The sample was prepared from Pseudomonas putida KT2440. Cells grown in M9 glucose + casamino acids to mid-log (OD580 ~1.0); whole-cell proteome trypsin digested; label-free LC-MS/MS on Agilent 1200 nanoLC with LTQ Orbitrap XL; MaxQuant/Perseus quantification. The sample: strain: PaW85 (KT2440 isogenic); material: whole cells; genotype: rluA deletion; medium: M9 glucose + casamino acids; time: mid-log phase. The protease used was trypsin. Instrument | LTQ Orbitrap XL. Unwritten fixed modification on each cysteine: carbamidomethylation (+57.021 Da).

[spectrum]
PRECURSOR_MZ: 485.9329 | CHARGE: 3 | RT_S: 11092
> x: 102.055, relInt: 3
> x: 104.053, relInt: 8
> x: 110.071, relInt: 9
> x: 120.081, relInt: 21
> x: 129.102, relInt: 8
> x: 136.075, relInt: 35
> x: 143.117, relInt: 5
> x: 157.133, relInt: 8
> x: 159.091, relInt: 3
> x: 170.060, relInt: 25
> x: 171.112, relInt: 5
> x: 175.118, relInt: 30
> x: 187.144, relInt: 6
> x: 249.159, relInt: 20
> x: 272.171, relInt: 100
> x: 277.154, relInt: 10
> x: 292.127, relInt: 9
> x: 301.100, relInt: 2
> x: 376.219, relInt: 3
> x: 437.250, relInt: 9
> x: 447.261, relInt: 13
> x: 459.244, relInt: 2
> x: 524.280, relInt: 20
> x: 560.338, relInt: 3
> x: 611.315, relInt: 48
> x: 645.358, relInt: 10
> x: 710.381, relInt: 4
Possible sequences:
* LYVAIADVSSYVR [99%]
Modifications: none
Elemental formula: C67H106N16O20
Monoisotopic mass: 1454.7769 Da
Precursor error: -0.0 ppm
Intensity explained: 49%
Cleavages seen: 9 of 12
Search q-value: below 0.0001
Protein: Ribonuclease R (rnr, Q88DE6)
Protein positions: 304-316
Organism: Pseudomonas putida
Order not shown by the fragments: L1-Y2, A6-D7, Y11-V12
Peak assignments: y_1 = 175.118, y_3 = 437.250, y_4 = 524.280, y_5 = 611.315, y_6 = 710.381, b_2 = 277.154, b_3 = 376.219, b_4 = 447.261, b_5 = 560.338, a_2 = 249.159, int. VA-CO = 143.117, int. VA = 171.112, immonium Y = 136.075